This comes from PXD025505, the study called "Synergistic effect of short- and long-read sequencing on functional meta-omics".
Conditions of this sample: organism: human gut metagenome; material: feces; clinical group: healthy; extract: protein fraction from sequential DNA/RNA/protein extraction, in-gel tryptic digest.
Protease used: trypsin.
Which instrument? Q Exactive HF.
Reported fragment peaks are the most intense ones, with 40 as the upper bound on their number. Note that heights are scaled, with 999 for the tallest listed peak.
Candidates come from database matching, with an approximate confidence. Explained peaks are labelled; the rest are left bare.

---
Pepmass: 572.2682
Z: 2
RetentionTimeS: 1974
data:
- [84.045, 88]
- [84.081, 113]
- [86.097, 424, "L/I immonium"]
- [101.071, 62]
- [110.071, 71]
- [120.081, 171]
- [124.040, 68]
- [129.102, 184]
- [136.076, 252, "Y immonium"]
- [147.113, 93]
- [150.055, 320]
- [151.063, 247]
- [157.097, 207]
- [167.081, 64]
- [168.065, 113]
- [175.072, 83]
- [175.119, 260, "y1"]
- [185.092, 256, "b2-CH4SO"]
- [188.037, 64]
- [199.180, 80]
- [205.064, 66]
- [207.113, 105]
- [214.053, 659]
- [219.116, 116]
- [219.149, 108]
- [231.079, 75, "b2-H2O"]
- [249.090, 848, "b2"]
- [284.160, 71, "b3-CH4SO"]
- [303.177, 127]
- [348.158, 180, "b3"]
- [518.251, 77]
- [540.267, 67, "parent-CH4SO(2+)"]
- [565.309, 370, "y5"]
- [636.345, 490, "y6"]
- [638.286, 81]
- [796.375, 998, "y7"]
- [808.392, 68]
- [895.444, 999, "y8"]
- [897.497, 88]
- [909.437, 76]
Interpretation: TM[Oxidation]VC[Carbamidomethyl]AGGYIR (confidence 0.99)
Mods: oxidation on M2 and carbamidomethylation on C4
Elemental formula: C47H78N14O15S2
Monoisotopic mass: 1142.5213 Da
Precursor error: +0.5 ppm
Share of listed intensity explained: 59%
Order not fixed by the main ion series: T1-M2, G6-I9